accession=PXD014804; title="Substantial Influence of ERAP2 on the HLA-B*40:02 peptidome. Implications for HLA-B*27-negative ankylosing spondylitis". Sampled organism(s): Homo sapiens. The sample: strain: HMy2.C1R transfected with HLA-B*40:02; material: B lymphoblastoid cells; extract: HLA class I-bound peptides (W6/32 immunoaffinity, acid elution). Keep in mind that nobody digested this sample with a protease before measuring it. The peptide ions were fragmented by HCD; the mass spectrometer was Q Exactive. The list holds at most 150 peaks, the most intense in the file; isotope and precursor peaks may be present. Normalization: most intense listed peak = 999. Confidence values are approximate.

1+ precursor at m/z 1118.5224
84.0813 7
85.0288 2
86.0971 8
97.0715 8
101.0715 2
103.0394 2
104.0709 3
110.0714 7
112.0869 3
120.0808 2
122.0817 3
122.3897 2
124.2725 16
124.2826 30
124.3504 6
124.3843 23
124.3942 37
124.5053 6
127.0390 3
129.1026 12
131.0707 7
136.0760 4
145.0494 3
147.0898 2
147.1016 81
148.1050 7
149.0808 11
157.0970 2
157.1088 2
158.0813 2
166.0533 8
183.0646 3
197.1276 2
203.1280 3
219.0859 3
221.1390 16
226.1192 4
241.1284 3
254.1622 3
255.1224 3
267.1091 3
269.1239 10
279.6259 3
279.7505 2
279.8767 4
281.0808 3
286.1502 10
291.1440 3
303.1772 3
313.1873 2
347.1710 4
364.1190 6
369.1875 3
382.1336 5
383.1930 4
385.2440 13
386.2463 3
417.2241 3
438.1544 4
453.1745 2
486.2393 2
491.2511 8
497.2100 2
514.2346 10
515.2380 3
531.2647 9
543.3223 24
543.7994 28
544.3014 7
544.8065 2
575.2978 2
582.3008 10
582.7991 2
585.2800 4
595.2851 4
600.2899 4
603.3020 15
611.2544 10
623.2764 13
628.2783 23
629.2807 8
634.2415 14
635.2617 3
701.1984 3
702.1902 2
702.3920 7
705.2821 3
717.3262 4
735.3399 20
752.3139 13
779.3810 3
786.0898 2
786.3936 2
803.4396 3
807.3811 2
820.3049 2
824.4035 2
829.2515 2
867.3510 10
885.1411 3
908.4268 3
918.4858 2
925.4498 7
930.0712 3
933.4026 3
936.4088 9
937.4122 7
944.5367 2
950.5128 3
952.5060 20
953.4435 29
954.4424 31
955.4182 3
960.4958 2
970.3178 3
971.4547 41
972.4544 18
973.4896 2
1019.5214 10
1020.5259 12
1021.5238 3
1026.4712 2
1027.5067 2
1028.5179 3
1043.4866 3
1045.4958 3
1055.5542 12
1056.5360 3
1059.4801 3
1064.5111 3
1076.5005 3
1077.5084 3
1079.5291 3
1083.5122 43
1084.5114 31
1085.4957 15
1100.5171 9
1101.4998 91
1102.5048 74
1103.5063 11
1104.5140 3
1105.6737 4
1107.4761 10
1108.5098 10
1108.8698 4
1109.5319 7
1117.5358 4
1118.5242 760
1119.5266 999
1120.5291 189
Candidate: RENNNPVEF - high, 95%
Elemental formula: C47H71N15O17; Mass error: -0.1 ppm; Matched intensity: 71%; Cleavages seen: 5 of 8; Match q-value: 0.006; Measured neutral mass: 1117.515 Da
Fragment ions: 491.2511 is y(4) | 286.1502 is b(2) +RE | 514.2346 is b(4) +NN | 628.2783 is b(5) +N | 824.4035 is b(7) +PV | 953.4435 is b(8) +E | 497.2100 is b(4)-NH3 | 611.2544 is b(5)-NH3 | 807.3811 is b(7)-NH3 | 936.4088 is b(8)-NH3 | 486.2393 is a(4) | 925.4498 is a(8) | 1100.5171 is precursor-H2O | 1101.4998 is precursor-NH3 | 1118.5242 is precursor | 112.0869 is imm R-NH3 | 120.0808 is imm F | 515.2380 is b(4)+i | 629.2807 is b(5)+i | 937.4122 is b(8)-NH3+i | 954.4424 is b(8)+i | 1102.5048 is precursor-NH3+i | 1103.5063 is precursor-NH3+2i | 1104.5140 is precursor-NH3+3i | 1119.5266 is precursor+i | 1120.5291 is precursor+2i